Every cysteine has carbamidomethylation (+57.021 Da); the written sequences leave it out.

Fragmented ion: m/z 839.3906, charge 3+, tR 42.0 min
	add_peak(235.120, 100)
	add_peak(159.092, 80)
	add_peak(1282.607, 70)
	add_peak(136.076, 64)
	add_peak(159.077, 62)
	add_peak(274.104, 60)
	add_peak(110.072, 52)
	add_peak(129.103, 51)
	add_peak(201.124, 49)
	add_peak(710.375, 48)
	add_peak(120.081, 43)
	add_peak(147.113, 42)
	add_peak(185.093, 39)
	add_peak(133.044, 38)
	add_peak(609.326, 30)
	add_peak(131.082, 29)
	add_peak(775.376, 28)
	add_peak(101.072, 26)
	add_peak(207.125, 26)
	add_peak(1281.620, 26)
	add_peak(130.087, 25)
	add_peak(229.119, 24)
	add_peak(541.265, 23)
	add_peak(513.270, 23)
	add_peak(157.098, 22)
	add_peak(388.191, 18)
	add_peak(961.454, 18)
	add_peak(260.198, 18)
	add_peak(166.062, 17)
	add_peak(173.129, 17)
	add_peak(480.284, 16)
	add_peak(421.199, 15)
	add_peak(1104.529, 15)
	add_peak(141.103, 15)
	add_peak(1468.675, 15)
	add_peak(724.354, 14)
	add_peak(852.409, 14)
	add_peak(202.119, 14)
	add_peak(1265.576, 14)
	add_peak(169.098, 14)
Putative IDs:
  TGDPSGEGLPHWPAFDQN(+0.98)EGYLK (good)
PTMs: deamidation on N18 | Calculated monoisotopic mass: 2515.1292 Da | Intensity explained: 74% | Backbone bonds with an ion: 10 of 22 | Observed mass: 2515.150 Da | Residues the ladder does not order: T1-G2, P4-H11, P13-D16, G20-Y21
Peak annotations: 101.072 imm(Q), 110.072 imm(H), 120.081 imm(F), 129.103 y1-H2O, 130.087 y1-NH3, 131.082 a2, 136.076 imm(Y), 141.103 int PA-CO, 147.113 y1, 157.098 int PS-CO, 159.077 b2, 159.092 imm(W), 169.098 int PA, 185.093 int PS, 207.125 int PH-CO, 235.120 int PH, 260.198 y2, 274.104 b3, 421.199 int PHW, 480.284 y4, 541.265 int PSGEGL, 609.326 y5, 724.354 y6, 852.409 y7, 1265.576 y11-NH3, 1282.607 y11, 1468.675 y12

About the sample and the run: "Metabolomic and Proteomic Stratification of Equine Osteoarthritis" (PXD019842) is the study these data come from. The sample was sourced from Equus caballus. Recorded for this sample: material: synovial fluid; extract: native (no depletion). Proteins were subjected to digestion with trypsin. Instrument used: Q Exactive.